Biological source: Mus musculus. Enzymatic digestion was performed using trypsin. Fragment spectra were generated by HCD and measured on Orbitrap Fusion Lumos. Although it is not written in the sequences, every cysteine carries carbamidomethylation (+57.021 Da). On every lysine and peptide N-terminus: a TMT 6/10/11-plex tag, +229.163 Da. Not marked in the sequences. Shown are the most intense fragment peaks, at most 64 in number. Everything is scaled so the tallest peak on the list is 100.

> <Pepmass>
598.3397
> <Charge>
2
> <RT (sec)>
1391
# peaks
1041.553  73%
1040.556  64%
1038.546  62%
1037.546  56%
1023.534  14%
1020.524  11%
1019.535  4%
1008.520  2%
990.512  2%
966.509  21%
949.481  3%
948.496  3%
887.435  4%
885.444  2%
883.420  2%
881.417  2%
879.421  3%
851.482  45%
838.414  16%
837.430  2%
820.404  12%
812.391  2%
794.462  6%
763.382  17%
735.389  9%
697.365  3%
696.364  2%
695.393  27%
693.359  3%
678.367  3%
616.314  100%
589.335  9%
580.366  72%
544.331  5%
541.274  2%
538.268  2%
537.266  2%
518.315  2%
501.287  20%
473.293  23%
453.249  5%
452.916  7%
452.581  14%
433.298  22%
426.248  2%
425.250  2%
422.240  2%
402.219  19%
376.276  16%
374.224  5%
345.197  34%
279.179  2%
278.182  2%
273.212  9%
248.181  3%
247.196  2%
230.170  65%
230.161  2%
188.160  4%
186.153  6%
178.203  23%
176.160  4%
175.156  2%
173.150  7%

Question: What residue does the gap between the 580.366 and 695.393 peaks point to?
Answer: The observed gap, 115.027, agrees with the residue mass of aspartate (D), 115.027.

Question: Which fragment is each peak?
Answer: 230.170 is cleaved tag; 345.197 is b1; 374.224 is a2; 376.276 is y1; 402.219 is b2; 426.248 is y6++; 433.298 is y2; 473.293 is a3; 501.287 is b3; 580.366 is y3; 589.335 is prec-H2O++; 616.314 is b4; 678.367 is y4-NH3; 695.393 is y4; 735.389 is a5; 763.382 is b5; 794.462 is y5; 820.404 is b6; 851.482 is y6

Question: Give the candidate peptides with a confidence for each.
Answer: DGVDFGK, 99%